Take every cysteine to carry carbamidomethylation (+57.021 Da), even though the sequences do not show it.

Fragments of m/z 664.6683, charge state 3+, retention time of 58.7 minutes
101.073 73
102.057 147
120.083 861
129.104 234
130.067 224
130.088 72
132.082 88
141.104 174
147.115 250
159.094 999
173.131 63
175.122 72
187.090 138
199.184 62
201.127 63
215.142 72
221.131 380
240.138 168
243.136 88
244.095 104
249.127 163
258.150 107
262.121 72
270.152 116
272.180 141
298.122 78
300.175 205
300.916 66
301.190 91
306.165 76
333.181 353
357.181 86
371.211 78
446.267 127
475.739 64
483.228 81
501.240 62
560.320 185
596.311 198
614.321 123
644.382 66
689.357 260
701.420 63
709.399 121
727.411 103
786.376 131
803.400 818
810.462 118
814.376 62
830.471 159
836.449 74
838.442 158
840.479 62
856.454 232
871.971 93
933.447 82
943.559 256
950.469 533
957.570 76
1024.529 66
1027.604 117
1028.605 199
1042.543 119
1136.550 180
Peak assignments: y1 +K (147.115); y3 +GE (333.181); y4 +I (446.267); y6 +EN (689.357); y7 +N (803.400); y8 +F (950.469); y8^2 (475.739); y9 +W (1136.550); b2 +EK (258.150); b4 +QD (501.240); b5 +L (614.321); b6 +L (727.411); b7 +E (856.454); b8 +W (1042.543); y1-H2O (129.104); y1-NH3 (130.088); y7-NH3 (786.376); y8-NH3 (933.447); b2-H2O (240.138); b4-H2O (483.228); b5-H2O (596.311); b6-H2O (709.399); b7-H2O (838.442); b8-H2O (1024.529); a1 (102.057); internal LE-CO (215.142); internal LE (243.136); internal QD (244.095); internal FN (262.121); internal QDL (357.181); imm Q (101.073); imm F (120.083); imm W (159.094)
Plausible peptides:
#1 EKQDLLEWFNENIGEK, probability 99%
Formula: C89H134N22O30
Calculated monoisotopic mass: 1990.9636 Da
Precursor error: +9.8 ppm
Bonds covered: 11 of 15
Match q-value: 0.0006
Source protein: Transcriptional regulator (RAK27_00985, A0AAW9JUS6)
Organism: Carnobacterium maltaromaticum

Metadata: The peptides result from digestion with trypsin. Fragmentation by HCD; spectra measured on Q Exactive HF-X.